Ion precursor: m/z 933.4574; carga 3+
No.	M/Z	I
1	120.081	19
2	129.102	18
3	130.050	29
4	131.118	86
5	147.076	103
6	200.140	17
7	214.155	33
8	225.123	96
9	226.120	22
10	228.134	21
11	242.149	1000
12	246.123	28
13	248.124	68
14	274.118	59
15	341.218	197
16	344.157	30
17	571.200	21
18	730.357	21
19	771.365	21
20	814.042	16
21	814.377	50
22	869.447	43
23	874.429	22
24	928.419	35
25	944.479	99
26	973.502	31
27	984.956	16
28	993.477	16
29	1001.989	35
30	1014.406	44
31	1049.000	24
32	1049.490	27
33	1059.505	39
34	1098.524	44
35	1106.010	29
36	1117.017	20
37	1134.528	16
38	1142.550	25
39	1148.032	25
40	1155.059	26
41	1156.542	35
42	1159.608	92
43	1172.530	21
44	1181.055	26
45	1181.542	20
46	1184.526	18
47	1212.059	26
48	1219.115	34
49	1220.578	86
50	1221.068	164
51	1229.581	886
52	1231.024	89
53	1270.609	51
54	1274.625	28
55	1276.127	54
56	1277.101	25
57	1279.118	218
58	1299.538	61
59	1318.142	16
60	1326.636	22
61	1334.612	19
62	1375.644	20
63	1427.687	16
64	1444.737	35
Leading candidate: IQVPQDDDARTDAVDSVVRDIQNTQ
Estimated probability: 99%
PTMs: none; Bond coverage: 17 of 24; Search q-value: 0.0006; Protein match: Staphylococcal nuclease domain-containing protein 1 (SND1, Q7KZF4); Organism: Homo sapiens; Observed mass: 2797.350 Da; Peptide ends: one end was not made by the enzyme
Fragment ions: y1-NH3 = 130.05; y1 = 147.08; internal QV-CO = 200.14; a2 = 214.16; b2-NH3 = 225.12; internal PQ = 226.12; internal QV = 228.13; b2 = 242.15; y2 = 248.12; b3 = 341.22; y3-H2O = 344.16; internal PQDDD = 571.20; y7 = 874.43; y17^2+ = 944.48; y8 = 973.50; y18-NH3^2+ = 993.48; y18^2+ = 1001.99; y19^2+ = 1059.51; b20^2+ = 1098.52; y20^2+ = 1117.02; b21^2+ = 1155.06; y10 = 1159.61; y21-NH3^2+ = 1172.53; y21^2+ = 1181.06; b22^2+ = 1219.12; y22-H2O^2+ = 1220.58; y22-NH3^2+ = 1221.07; y22^2+ = 1229.58; y23-NH3^2+ = 1270.61; y11 = 1274.63; b23^2+ = 1276.13; y23^2+ = 1279.12; b24-NH3^2+ = 1318.14; b24^2+ = 1326.64; y24-NH3^2+ = 1334.61; y13-NH3 = 1427.69; y13 = 1444.74

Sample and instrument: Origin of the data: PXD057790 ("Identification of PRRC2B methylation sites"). Taxon: Homo sapiens. Recorded for this sample: strain: HEK 293T; extract: chymotrypsin digest. The peptides come from proteins digested with chymotrypsin. Spectra were recorded on Q Exactive using HCD fragmentation.